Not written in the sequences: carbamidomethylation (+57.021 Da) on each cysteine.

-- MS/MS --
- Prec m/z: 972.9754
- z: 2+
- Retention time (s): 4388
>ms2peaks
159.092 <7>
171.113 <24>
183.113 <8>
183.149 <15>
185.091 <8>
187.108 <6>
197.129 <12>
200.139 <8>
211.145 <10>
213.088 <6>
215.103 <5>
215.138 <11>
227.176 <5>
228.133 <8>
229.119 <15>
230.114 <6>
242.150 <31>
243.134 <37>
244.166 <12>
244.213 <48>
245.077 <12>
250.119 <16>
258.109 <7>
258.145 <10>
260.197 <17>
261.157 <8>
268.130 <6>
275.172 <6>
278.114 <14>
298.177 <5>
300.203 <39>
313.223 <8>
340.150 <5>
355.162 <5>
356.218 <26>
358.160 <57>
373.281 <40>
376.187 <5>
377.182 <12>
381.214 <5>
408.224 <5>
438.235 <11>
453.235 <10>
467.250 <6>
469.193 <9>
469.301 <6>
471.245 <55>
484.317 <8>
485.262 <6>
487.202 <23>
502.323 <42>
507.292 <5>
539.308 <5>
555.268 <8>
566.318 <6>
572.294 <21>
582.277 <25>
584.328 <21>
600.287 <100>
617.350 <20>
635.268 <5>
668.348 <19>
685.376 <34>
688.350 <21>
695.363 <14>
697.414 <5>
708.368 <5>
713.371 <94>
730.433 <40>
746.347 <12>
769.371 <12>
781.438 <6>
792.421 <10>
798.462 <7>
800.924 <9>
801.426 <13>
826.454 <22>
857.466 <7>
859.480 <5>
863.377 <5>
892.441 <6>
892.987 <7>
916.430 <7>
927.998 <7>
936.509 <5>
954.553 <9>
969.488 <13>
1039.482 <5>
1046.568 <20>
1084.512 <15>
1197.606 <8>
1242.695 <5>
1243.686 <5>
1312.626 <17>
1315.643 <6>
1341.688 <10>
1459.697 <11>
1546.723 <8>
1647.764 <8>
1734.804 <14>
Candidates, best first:
  LPSTSFDLDSLTTEYQK (probable, 90%)
Calculated monoisotopic mass: 1943.9364 Da
Precursor mass error: -0.1 ppm
Bond coverage: 12 of 16
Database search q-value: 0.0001
Fragment matches:
y2 +QK 275.172
y3 +Y 438.235
y6 +TTE 769.371
y8 +SL 969.488
y9 +D 1084.512
y10 +L 1197.606
y11 +D 1312.626
y12 +F 1459.697
y13 +S 1546.723
y14 +T 1647.764
y15 +S 1734.804
y16(2+) +P 916.430
b2 +LP 211.145
b3 +S 298.177
y2-NH3 258.145
b4-H2O 381.214
a2 183.149

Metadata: Sampled organism(s): Entamoeba histolytica HM-1:IMSS. The sample: strain: HM-1:IMSS; material: trophozoites; genotype: HA-EhRacM overexpression; treatment: DSP crosslinking; medium: BIS medium; extract: anti-HA co-immunoprecipitation eluate. Digestion enzyme: trypsin. Tandem mass spectra were obtained on Orbitrap Fusion Lumos.